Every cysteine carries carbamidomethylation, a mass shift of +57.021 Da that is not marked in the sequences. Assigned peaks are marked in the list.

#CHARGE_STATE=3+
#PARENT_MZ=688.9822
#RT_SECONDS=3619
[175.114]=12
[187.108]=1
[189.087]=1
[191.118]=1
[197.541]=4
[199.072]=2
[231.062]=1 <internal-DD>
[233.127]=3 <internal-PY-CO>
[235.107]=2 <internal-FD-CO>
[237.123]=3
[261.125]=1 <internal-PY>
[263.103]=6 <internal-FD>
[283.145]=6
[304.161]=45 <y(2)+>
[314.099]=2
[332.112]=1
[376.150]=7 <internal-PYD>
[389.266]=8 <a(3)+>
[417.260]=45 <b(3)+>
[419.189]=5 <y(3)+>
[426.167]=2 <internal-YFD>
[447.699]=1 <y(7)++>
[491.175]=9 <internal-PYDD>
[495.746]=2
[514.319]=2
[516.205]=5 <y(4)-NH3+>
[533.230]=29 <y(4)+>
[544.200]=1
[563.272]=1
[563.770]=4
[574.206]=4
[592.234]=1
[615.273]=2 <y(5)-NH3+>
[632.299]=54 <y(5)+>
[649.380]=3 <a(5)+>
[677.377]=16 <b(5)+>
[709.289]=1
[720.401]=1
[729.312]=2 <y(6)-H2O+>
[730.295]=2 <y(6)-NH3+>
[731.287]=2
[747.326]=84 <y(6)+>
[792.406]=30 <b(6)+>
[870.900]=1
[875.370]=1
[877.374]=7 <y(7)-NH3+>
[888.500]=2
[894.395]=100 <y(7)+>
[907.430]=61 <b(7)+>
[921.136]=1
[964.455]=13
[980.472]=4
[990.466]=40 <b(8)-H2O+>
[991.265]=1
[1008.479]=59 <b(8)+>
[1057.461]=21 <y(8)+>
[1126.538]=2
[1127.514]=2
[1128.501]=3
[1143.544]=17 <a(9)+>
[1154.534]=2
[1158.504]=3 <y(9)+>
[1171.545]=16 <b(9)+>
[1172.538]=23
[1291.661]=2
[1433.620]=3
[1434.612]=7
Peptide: RFLPYDDTYFDVNDER [99%]
PTMs: none
Chemical formula: C93H129N23O31
Bonds covered: 11 of 15
Measured neutral mass: 2063.925 Da

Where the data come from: The sample under study is from Sordaria macrospora. Experimental condition: strain: R19027 (wild type); genotype: wild type; genome: PRJNA391581; material: mycelium; time: 7 days; medium: BMM liquid medium; method: trypsin digestion, pH 8. Proteolytic enzyme: trypsin.